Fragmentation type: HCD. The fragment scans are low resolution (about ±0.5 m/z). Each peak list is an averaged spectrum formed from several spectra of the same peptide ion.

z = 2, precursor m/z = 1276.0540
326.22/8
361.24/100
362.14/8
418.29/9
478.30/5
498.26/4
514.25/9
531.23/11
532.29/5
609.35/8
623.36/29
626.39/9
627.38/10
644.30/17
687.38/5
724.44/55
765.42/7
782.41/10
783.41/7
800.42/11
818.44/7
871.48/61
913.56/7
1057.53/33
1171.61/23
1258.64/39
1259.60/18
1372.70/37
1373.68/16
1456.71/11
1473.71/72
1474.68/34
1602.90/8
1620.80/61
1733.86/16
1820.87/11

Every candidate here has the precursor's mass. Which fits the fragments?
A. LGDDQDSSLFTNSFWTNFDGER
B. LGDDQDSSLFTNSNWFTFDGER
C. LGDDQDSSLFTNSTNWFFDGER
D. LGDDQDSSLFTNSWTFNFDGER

Option B.

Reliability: 0.99
Annotation: y3 (361.24), y12 (1473.71), y7 (871.48), y13 (1620.80), y6 (724.44), y10 (1258.64), y11 (1372.70), y12 M+1 (1474.68), y8 (1057.53), y5 (623.36), y9 (1171.61), y10 M+1 (1259.60), b6 (644.30), y11 M+1 (1373.68), y14 (1733.86), y15 (1820.87), b8-H2O (800.42), y12-NH3 (1456.71), b6-NH3 (627.38), b6-H2O (626.39), y3 M+1 (362.14), y13-H2O (1602.90), b8 (818.44), b9-H2O (913.56)